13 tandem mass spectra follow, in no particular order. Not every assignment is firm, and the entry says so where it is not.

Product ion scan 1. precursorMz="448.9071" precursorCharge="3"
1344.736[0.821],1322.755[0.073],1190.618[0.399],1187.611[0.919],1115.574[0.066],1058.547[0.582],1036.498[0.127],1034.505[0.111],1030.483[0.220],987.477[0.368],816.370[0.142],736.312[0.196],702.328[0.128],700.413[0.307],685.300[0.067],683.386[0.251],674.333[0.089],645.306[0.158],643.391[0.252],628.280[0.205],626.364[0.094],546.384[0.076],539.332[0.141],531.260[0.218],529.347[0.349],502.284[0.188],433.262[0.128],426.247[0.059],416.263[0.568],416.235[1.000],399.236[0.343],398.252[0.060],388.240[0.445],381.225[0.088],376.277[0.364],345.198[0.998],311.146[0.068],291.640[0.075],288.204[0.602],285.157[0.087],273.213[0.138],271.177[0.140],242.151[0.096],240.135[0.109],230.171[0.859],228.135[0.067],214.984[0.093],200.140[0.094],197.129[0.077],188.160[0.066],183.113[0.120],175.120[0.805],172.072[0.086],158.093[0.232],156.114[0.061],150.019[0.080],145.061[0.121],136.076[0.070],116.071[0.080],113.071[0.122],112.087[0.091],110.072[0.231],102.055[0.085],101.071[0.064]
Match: [+229.1629]-DAN[+0.9840]NGNLQLR - probable; [+229.1629]-DANN[+0.9840]GNLQLR - unlikely
The site of the modification is ambiguous.
Intensity explained: 58%
Peak labels under the best match:
immonium Q 101.07
immonium R-NH3 112.09
y1-NH3 158.09
internal NG 172.07
y1 175.12
internal NL-CO 200.14
internal NL 228.14
whole tag 230.17
internal LQ 242.15
y2-NH3 271.18
internal GNL 285.16
y2 288.20
b1 345.20
a2 388.24
y3-H2O 398.25
y3-NH3 399.24
b2 416.24
y3 416.26
y4 529.35
b3 531.26
y5-NH3 626.36
b4-NH3 628.28
y5 643.39
b4 645.31
a5 674.33
y6-NH3 683.39
b5-NH3 685.30
y6 700.41
b5 702.33
b6 816.37

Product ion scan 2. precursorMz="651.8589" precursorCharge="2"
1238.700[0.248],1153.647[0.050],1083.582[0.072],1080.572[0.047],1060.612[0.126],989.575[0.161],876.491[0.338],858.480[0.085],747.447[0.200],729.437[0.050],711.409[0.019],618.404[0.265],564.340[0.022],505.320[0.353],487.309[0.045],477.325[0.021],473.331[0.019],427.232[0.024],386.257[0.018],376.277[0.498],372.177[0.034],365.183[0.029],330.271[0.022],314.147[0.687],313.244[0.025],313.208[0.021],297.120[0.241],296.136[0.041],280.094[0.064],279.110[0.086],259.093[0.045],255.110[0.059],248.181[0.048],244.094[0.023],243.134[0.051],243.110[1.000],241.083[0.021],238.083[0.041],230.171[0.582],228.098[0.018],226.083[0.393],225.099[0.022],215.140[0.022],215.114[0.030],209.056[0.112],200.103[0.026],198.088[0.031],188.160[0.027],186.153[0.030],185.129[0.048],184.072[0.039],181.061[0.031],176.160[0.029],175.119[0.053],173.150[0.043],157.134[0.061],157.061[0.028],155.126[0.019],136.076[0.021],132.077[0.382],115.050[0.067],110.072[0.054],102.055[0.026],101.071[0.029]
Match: NQAIEELEK[+229.1629] - confident
Intensity explained: 74%
Peak labels:
immonium Q 101.07
immonium E 102.06
internal AI-CO 157.13
internal AI 185.13
internal QA 200.10
a2 215.11
internal IE-CO 215.14
b2-H2O 225.10
b2-NH3 226.08
whole tag 230.17
internal EE-H2O 241.08
b2 243.11
internal IE 243.13
internal EE 259.09
b3-H2O 296.14
b3-NH3 297.12
b3 314.15
internal IEE 372.18
y1 376.28
b4 427.23
y2-H2O 487.31
y2 505.32
y3 618.40
y4-H2O 729.44
y4 747.45
y5-H2O 858.48
y5 876.49
y6 989.58
y7 1060.61

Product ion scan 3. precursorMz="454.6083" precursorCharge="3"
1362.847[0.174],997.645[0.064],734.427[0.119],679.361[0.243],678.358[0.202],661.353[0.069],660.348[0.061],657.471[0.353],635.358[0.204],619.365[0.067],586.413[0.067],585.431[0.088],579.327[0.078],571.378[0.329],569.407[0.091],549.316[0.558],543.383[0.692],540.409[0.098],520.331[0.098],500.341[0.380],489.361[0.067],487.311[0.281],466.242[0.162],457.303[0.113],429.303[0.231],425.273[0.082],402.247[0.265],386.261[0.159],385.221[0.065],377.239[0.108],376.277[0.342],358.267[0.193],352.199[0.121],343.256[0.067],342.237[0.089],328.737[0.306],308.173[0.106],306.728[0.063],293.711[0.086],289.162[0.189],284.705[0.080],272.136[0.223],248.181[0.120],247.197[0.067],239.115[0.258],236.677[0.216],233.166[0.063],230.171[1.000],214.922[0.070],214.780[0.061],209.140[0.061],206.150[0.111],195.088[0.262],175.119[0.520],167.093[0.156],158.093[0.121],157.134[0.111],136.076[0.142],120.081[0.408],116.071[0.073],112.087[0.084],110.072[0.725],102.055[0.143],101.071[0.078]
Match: K[+229.1629]AAALEFLNR - likely; [+229.1629]-KAAALEFLNR - unlikely
The site of the modification is ambiguous.
Peak labels under the best match:
immonium E 102.06
immonium R-NH3 112.09
immonium F 120.08
y1-NH3 158.09
y1 175.12
b2-H2O^2 206.15
whole tag 230.17
y2-NH3 272.14
y2 289.16
y3-NH3 385.22
y3 402.25
b2 429.30
b3 500.34
a4 543.38
y4 549.32
b4 571.38
y5-H2O 660.35
y5 678.36

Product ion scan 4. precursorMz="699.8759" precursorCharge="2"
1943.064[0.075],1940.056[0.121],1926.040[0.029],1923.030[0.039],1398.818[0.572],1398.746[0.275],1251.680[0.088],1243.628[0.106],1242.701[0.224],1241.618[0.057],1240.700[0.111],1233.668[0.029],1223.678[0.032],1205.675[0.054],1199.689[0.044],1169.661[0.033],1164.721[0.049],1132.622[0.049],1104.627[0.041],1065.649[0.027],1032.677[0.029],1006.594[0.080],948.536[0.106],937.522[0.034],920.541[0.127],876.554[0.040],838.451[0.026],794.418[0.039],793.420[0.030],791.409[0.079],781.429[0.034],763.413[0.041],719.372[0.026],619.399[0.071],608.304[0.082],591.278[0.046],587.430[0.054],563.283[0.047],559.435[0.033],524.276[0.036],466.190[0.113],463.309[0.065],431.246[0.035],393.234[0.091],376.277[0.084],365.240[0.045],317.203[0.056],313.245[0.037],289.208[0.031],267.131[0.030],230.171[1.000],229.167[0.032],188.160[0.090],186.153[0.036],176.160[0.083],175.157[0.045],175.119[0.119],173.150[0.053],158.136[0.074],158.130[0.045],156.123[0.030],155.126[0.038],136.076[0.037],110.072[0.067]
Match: [+229.1629]-SNC[+57.0215]K[+229.1629]PSTF - likely
Peak labels:
whole tag 230.17
a1 289.21
b1 317.20
b2 431.25
a3 563.28
b3 591.28
a4 920.54
b4 948.54
a6 1104.63
b6 1132.62
a7 1205.68
b7 1233.67
parent 1398.75

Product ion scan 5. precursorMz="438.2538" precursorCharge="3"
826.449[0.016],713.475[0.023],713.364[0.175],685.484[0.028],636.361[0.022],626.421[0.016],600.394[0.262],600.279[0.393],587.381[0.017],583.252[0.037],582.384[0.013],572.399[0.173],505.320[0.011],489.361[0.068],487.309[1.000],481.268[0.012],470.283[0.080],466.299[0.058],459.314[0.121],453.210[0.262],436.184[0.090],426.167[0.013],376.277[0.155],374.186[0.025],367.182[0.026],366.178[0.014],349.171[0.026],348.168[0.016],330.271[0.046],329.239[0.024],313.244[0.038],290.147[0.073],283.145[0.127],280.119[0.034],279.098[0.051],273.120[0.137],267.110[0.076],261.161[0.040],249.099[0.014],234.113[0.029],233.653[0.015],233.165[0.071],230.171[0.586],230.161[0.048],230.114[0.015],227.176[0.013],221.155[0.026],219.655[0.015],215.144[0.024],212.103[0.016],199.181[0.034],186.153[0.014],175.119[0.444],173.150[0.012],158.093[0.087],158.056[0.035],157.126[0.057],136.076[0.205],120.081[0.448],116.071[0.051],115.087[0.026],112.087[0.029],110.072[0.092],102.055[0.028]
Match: K[+229.1629]EILFYDR - probable; [+229.1629]-KEILFYDR - unlikely
The site of the modification is ambiguous.
Intensity explained: 80%
Peak labels under the best match:
immonium E 102.06
immonium R-NH3 112.09
immonium F 120.08
immonium Y 136.08
y1-NH3 158.09
y1 175.12
internal IL-CO 199.18
internal IL 227.18
whole tag 230.17
internal LF-CO 233.17
internal LF 261.16
y2-NH3 273.12
internal YD 279.10
y2 290.15
a1 330.27
internal FYD 426.17
y3-NH3 436.18
y3 453.21
a2 459.31
b2-NH3 470.28
b2 487.31
a3 572.40
b3-H2O 582.38
y4-NH3 583.25
y4 600.28
b3 600.39
a4 685.48
y5 713.36
b4 713.48
y6 826.45

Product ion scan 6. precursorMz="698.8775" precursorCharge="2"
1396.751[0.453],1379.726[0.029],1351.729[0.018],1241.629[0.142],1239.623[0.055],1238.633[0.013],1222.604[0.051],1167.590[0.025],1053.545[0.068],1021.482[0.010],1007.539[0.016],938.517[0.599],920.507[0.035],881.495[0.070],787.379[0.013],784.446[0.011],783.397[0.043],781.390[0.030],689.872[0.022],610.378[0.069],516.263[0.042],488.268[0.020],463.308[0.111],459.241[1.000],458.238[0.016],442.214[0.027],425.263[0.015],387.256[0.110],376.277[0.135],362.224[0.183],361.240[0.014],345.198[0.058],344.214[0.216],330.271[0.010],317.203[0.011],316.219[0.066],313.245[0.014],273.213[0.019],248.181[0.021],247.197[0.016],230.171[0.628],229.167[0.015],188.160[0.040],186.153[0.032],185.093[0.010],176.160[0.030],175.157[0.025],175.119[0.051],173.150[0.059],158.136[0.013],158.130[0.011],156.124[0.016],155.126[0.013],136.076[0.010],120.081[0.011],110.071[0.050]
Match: [+229.1629]-NN[+0.9840]GPSSFSK[+229.1629] - confident
Intensity explained: 74%
Peak labels:
immonium F 120.08
internal PS 185.09
whole tag 230.17
a1 316.22
b1 344.21
y1 376.28
b2-NH3 442.21
b2 459.24
y2 463.31
a3 488.27
b3 516.26
y3 610.38
parent-H2O^2 689.87
y5 784.45
b6 787.38
y6 881.50
y7-H2O 920.51
y7 938.52
b8 1021.48
y8 1053.55
parent 1396.75

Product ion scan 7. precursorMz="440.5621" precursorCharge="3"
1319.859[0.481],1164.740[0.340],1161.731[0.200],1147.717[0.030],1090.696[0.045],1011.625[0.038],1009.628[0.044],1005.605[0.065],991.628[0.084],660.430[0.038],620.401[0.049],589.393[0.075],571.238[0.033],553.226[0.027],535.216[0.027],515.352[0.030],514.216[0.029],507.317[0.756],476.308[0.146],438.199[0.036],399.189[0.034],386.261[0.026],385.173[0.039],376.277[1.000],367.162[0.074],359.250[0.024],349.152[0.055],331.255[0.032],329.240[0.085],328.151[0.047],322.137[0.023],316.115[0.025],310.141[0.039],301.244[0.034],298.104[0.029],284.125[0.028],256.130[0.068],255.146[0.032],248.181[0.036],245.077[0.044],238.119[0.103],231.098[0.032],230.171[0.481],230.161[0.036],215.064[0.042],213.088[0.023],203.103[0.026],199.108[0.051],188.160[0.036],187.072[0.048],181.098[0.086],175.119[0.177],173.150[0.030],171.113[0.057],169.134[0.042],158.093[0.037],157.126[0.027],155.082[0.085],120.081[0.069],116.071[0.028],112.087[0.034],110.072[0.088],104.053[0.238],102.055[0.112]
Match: GPTEADELMK[+229.1629] - confident
Intensity explained: 53%
Peak labels:
immonium E 102.06
immonium M 104.05
b2 155.08
whole tag 230.17
b3-H2O 238.12
b3 256.13
internal EAD-H2O 298.10
internal PTE-H2O 310.14
internal EAD 316.12
internal PTE 328.15
y1-NH3 359.25
b4-H2O 367.16
y1 376.28
b4 385.17
internal PTEA 399.19
b5-H2O 438.20
y2 507.32
internal PTEAD 514.22
b6-H2O 553.23
b6 571.24
y3 620.40

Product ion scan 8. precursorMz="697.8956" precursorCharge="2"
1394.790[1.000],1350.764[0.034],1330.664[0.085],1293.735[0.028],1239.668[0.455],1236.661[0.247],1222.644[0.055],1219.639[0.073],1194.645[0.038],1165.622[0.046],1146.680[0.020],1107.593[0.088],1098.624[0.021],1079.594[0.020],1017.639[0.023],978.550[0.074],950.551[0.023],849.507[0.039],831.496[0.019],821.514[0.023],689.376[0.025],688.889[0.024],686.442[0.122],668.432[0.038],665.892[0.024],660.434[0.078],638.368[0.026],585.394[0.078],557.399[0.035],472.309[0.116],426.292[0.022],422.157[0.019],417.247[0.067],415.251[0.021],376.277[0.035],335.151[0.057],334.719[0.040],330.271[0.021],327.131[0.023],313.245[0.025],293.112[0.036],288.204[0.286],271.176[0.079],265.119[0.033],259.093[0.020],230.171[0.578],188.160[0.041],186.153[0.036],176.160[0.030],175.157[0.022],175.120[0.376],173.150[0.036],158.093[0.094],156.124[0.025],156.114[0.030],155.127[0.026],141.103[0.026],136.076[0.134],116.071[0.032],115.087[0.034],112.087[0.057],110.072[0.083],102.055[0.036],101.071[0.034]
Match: [+229.1629]-KNITYEELR - likely; K[+229.1629]NITYEELR - unlikely
The site of the modification is ambiguous.
Peak labels under the best match:
immonium E 102.06
immonium R-NH3 112.09
immonium Y 136.08
y1-NH3 158.09
y1 175.12
whole tag 230.17
y2-NH3 271.18
y2 288.20
a1 330.27
b4-H2O^2 334.72
y3 417.25
internal YEE 422.16
b2 472.31
a3 557.40
b3 585.39
b4-H2O 668.43
b4 686.44
parent-H2O^2 688.89
a5 821.51
b5-H2O 831.50
b5 849.51
a6 950.55
b6 978.55
a7 1079.59
b7 1107.59
parent 1394.79

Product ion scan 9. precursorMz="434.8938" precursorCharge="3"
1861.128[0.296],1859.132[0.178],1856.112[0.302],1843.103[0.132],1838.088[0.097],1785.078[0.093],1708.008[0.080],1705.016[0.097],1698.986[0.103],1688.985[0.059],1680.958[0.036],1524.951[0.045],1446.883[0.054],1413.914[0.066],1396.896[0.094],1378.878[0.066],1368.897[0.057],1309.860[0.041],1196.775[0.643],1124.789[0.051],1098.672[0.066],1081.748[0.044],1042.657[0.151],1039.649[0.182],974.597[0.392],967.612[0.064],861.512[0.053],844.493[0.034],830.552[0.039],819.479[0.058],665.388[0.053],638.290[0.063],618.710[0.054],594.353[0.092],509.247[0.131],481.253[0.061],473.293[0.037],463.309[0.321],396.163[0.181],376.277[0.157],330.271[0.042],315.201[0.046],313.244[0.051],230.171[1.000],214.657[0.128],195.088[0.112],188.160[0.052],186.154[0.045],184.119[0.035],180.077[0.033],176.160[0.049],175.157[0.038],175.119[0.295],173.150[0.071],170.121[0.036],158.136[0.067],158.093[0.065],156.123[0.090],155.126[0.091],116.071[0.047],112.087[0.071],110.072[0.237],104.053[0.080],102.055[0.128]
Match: HGSNIEAMSK[+229.1629] - confident
Intensity explained: 34%
Peak labels:
immonium E 102.06
immonium M 104.05
immonium H 110.07
b2 195.09
whole tag 230.17
y1 376.28
b4 396.16
y2 463.31
a5 481.25
b5 509.25
y3 594.35
b6 638.29
y4 665.39

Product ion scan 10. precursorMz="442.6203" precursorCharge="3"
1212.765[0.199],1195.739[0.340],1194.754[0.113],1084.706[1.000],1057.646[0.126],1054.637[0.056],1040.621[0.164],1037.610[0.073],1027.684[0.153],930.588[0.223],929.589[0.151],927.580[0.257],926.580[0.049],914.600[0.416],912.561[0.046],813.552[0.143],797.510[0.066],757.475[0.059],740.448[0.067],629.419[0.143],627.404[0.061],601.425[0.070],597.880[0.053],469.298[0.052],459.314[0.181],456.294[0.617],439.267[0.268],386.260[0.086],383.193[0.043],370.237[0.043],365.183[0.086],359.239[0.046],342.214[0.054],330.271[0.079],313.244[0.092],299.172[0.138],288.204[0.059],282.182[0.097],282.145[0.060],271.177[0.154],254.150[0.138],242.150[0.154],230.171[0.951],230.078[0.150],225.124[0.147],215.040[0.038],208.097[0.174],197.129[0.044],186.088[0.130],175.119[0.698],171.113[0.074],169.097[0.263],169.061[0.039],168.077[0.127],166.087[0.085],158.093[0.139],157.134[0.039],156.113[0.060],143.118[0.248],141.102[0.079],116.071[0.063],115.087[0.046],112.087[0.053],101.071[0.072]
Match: QLGLPTALK[+229.1629]R - possible
Peak labels:
a1 101.07
immonium R-NH3 112.09
y1-NH3 158.09
y1 175.12
b2-NH3 225.12
whole tag 230.17
b2 242.15
a3 271.18
b3-NH3 282.15
b3 299.17
y6 914.60
y7 1027.68
y8 1084.71

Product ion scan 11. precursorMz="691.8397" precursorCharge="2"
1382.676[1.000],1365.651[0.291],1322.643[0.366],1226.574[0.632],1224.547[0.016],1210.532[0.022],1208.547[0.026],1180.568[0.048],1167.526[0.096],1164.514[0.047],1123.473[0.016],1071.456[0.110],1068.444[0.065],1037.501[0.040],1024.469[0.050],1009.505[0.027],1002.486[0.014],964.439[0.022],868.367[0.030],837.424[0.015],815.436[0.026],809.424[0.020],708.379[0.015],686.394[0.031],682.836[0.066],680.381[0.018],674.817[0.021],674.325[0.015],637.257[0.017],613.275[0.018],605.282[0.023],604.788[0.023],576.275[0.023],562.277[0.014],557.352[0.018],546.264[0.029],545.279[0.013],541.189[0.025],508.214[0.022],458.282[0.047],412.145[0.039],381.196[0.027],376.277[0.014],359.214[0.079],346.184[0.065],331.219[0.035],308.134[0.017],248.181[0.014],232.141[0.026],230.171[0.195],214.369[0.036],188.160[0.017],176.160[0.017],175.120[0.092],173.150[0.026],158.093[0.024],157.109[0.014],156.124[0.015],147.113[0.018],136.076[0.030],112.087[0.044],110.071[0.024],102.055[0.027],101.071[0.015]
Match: [+229.1629]-EVVEEAENGR and a sodium ion in place of a proton (+21.982 Da), position not fixed by the fragments - possible
Peak labels:
immonium E 102.06
immonium R-NH3 112.09
y1-H2O 157.11
y1-NH3 158.09
y1 175.12
whole tag 230.17
y2 232.14
a1 331.22
y3 346.18
b1 359.21
b2 458.28
y5 546.26
b3 557.35
parent-H2O^2 682.84
b4 686.39
a5 809.42
b5 837.42
a7 1009.51
y9 1024.47
b7 1037.50
parent 1382.68

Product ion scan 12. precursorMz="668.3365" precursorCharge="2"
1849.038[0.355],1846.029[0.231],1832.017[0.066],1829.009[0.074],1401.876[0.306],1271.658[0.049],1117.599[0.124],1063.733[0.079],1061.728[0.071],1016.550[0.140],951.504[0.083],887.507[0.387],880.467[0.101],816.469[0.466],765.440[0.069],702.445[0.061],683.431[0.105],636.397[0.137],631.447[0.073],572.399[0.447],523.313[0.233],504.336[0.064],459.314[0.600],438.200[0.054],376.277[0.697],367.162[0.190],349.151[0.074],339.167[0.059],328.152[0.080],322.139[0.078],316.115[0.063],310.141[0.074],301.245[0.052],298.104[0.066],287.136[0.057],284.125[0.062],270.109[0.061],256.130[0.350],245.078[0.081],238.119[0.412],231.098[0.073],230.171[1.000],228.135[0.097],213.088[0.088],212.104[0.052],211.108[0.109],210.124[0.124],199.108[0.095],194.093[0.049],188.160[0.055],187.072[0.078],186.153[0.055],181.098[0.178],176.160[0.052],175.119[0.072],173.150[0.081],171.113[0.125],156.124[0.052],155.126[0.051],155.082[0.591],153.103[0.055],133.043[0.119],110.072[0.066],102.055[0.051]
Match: GPTEADELM[+15.9949]K[+229.1629] - confident
Intensity explained: 64%
Peak labels:
immonium E 102.06
b2 155.08
a3 228.14
whole tag 230.17
b3-H2O 238.12
b3 256.13
internal EAD-H2O 298.10
internal PTE-H2O 310.14
internal EAD 316.12
internal PTE 328.15
b4-H2O 367.16
y1 376.28
b5-H2O 438.20
y2-CH4SO 459.31
y2 523.31
y3-CH4SO 572.40
y3 636.40
y4 765.44
y5-CH4SO 816.47
y5 880.47
y6-CH4SO 887.51
y6 951.50
y7-CH4SO 1016.55
y8-CH4SO 1117.60

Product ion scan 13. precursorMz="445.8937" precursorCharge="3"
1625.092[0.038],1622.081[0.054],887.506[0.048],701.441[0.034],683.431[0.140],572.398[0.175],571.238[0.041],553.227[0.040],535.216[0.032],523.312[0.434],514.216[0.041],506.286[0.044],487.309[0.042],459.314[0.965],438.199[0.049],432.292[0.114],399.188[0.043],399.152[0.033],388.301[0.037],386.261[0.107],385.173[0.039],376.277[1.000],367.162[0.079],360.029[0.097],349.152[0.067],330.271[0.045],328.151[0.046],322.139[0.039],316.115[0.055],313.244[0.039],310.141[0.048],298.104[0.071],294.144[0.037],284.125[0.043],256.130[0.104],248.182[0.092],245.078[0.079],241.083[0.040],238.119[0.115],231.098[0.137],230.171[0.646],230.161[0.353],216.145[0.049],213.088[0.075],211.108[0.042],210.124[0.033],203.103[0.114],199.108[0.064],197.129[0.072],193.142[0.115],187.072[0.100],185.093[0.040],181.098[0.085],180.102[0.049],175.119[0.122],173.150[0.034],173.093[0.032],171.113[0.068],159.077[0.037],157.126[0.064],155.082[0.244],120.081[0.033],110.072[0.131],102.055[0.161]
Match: GPTEADELM[+15.9949]K[+229.1629] - confident
Intensity explained: 60%
Peak labels:
immonium E 102.06
b2 155.08
whole tag 230.17
b3-H2O 238.12
b3 256.13
internal EAD-H2O 298.10
internal PTE-H2O 310.14
internal EAD 316.12
internal PTE 328.15
b4-H2O 367.16
y1 376.28
b4 385.17
internal PTEA 399.19
b5-H2O 438.20
y2-CH4SO 459.31
y2-NH3 506.29
internal PTEAD 514.22
y2 523.31
b6-H2O 553.23
b6 571.24
y3-CH4SO 572.40
y4-CH4SO 701.44
y6-CH4SO 887.51

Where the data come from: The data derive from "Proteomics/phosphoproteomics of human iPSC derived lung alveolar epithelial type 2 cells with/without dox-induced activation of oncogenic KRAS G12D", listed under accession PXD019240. Taxon: Homo sapiens. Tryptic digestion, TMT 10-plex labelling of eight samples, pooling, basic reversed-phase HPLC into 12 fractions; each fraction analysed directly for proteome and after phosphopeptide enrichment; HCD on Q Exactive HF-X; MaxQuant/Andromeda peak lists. Protein digestion was performed with trypsin. The instrument used was Q Exactive HF-X. Peaks come from MaxQuant's processed lists, in which most multiply charged fragments are given as 1+.